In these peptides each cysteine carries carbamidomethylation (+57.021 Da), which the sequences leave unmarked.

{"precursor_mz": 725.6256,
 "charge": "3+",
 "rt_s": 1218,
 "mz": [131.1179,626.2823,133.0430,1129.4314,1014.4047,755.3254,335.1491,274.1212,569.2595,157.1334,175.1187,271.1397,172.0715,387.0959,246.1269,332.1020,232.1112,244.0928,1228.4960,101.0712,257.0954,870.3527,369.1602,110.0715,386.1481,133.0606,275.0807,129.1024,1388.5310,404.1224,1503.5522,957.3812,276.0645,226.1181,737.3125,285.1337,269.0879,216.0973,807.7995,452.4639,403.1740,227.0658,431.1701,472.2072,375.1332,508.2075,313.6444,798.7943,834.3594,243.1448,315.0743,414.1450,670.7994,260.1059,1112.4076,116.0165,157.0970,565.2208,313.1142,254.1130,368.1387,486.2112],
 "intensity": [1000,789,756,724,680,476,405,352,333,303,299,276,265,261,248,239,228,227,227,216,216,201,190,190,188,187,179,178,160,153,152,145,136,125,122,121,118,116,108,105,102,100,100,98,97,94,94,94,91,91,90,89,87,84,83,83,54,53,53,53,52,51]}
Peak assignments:
| m/z | ion |
|---|---|
| 175.12 | y(1)+ +R |
| 335.15 | y(2)+ +C |
| 472.21 | y(3)+ +H |
| 569.26 | y(4)+ +P |
| 285.13 | y(4)++ |
| 626.28 | y(5)+ +G |
| 313.64 | y(5)++ |
| 755.33 | y(6)+ +E |
| 870.35 | y(7)+ +D |
| 957.38 | y(8)+ +S |
| 1014.40 | y(9)+ +G |
| 1129.43 | y(10)+ +D |
| 565.22 | y(10)++ |
| 1228.50 | y(11)+ +V |
| 1388.53 | y(12)+ +C |
| 1503.55 | y(13)+ +D |
| 274.12 | b(2)+ +LC |
| 737.31 | y(6)-H2O+ |
| 369.16 | y(6)-H2O++ |
| 1112.41 | y(10)-NH3+ |
| 807.80 | y(14)-NH3++ |
| 246.13 | a(2)+ |
| 129.10 | GV-CO internal |
| 157.10 | GV internal |
| 172.07 | NG internal |
| 216.10 | QD-CO internal |
| 232.11 | CV-CO internal |
| 244.09 | QD internal |
| 260.11 | CV internal |
| 271.14 | NGV internal |
| 275.08 | CN internal |
| 276.06 | DC internal |
| 332.10 | CNG internal |
| 375.13 | DCV internal |
| 404.12 | QDC internal |
| 431.17 | CNGV internal |
| 101.07 | imm Q |
| 110.07 | imm H |
| 133.04 | imm C(cam) |
Peptide: LCNGVQDCVDGSDEGPHCR
Assignment confidence: 99%
Error: -1.2 ppm | Matched intensity: 72% | From protein: Prolow-density lipoprotein receptor-related protein 1 (LRP1, F6PMY4) | Taxon: Equus caballus | Observed mass: 2173.855 Da | Stretches of unproven order: L1-C2, N3-Q6

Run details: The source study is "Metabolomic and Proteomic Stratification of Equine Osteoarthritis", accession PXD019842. The sample was sourced from Equus caballus. The sample: material: synovial fluid; extract: ProteoMiner depleted. The protein sample was treated with trypsin for digestion. MS/MS acquired on Q Exactive.